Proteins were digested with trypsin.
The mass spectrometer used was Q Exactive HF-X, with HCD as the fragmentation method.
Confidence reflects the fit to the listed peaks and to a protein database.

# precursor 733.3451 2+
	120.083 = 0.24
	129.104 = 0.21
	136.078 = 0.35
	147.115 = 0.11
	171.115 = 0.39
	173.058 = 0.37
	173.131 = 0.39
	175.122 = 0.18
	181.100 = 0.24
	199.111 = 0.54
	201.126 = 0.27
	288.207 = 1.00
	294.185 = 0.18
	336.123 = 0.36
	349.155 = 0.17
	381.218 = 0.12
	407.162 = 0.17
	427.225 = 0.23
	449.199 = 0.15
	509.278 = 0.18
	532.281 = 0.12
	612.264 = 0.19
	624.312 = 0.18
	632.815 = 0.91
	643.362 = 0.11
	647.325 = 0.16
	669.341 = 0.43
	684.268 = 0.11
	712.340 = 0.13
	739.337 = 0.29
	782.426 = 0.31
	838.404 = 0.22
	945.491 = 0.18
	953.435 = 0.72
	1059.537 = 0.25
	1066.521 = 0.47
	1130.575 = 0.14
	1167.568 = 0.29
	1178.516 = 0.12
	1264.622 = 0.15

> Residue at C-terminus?
Arginine (R).

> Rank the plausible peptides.
[+43.0058]-EYANYLHEDLR
Certainty: 90%

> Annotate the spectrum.
immonium Y 136.078
b1 173.058
y1 175.122
y2 288.207
b2 336.123
internal YAN 349.155
b3 407.162
y4 532.281
y10++ 647.325
y5 669.341
b5 684.268
y6 782.426
y7 945.491
y8 1059.537
y9 1130.575

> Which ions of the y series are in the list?
y1, y2, y4, y5, y6, y7, y8, y9 and y10.